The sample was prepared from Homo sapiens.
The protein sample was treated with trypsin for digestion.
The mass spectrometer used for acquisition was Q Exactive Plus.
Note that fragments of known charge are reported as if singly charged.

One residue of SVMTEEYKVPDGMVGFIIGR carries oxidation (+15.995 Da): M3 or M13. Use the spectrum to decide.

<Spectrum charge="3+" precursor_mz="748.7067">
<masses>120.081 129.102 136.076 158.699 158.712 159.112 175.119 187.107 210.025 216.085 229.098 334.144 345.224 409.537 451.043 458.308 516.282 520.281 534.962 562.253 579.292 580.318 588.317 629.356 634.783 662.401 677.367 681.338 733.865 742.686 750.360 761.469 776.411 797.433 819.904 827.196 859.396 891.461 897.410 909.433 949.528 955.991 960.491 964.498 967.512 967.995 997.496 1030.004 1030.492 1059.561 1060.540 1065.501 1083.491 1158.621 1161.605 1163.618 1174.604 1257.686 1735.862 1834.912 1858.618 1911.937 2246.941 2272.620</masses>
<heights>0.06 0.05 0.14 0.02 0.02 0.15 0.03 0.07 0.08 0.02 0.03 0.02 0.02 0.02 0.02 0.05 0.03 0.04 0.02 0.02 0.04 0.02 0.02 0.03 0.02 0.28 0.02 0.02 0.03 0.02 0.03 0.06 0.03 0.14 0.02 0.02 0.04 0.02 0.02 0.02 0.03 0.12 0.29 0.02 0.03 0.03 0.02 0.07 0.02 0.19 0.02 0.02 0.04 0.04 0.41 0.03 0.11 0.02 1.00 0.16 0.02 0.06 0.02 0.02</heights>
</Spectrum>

The site is M3, that is, SVM[+15.9949]TEEYKVPDGMVGFIIGR. A modification at M3 accounts for y17 2+ at 955.991, b9 at 1083.491 and y11 at 1161.605, whereas one at M13 does not.

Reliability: high
Interpreted peaks: 120.081 = Imm-F, 136.076 = Imm-Y, 159.112 = a2, 175.119 = y1, 187.107 = b2, 334.144 = b3, 345.224 = y3, 458.308 = y4, 662.401 = y6, 761.469 = y7, 776.411 = y14 2+, 949.528 = y9, 955.991 = y17 2+, 1065.501 = b9-H2O, 1083.491 = b9, 1161.605 = y11